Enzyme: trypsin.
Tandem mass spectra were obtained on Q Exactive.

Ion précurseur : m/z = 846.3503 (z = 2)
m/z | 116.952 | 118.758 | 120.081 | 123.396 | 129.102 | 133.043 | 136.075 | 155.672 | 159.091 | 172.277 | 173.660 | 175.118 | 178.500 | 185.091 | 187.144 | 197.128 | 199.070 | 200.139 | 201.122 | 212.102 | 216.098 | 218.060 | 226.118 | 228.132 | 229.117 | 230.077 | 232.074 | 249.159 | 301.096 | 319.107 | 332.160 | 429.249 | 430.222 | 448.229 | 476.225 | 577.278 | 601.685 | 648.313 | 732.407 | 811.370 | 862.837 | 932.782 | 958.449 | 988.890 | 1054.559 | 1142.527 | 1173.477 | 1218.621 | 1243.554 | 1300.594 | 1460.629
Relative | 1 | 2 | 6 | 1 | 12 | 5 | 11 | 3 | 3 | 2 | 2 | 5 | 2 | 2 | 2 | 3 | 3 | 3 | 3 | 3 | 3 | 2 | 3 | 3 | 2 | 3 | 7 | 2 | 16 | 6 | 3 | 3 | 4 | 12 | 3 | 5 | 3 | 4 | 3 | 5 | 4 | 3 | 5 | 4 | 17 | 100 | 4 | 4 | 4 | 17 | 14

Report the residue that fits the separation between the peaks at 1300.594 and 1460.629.
Peak-to-peak difference 160.035; matches cysteine (C) with carbamidomethylation, residue mass 160.031.

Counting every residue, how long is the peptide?
It has 14 residues.

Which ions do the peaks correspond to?
ion	m/z
y1 +R	175.118
y3 +WS	448.229
y4 +E	577.278
y5 +A	648.313
y6 +Y	811.370
y7 +F	958.449
y9 +PS	1142.527
y10 +T	1243.554
y11 +G	1300.594
y12 +C[+57.0215]	1460.629
b2 +AC[+57.0215]	232.074
y3-18	430.222
int. PS	185.091
int. C[+57.0215]G	218.060
int. C[+57.0215]GT-18	301.096
int. C[+57.0215]GT	319.107
int. PSF	332.160
imm. F	120.081
imm. C(cam)	133.043
imm. Y	136.075
imm. W	159.091

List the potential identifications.
AC[+57.0215]C[+57.0215]GTPSFYAEWSR (99%)